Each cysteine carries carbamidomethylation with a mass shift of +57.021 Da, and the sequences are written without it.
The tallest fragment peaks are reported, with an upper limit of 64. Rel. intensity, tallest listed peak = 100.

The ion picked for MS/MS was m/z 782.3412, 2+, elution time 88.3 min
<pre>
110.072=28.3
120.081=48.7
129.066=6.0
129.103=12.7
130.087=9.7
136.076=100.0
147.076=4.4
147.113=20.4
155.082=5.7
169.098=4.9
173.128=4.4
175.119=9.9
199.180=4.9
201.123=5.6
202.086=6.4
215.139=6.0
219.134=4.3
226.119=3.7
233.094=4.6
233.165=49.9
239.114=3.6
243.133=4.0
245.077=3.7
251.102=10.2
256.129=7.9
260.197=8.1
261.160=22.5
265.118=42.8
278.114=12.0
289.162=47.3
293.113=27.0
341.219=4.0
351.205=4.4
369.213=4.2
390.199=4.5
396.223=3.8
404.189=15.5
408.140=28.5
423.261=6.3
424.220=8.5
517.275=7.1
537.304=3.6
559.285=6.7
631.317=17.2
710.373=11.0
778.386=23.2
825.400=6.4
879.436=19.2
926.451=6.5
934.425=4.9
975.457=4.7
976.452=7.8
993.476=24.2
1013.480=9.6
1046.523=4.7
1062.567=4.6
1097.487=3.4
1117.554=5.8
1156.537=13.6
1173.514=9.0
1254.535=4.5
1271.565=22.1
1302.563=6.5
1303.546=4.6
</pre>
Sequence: YEDYNTFNIDGGR (very strong)
Modified residues: none; Error: +2.6 ppm; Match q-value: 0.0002; Protein match: Sphingosine-1-phosphate lyase (spl-1, Q9Y194); Residues: 126-138; Residues the ladder does not order: Y1-E2
Annotation: immonium F at 120.081 | immonium Y at 136.076 | y1 at 175.119 | internal-ED at 245.077 | a2 at 265.118 | internal-YN at 278.114 | y3 at 289.162 | b2 at 293.113 | y4 at 404.189 | b3 at 408.140 | y5 at 517.275 | y6 at 631.317 | y7 at 778.386 | y8 at 879.436 | y9-H2O at 975.457 | y9-NH3 at 976.452 | y9 at 993.476 | y10 at 1156.537 | y11-NH3 at 1254.535 | y11 at 1271.565

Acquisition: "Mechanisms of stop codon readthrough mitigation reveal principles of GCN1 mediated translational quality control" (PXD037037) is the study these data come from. The study's record names Caenorhabditis elegans and Homo sapiens. Digestion enzyme: trypsin. Tandem mass spectra were obtained on Q Exactive HF by means of HCD fragmentation.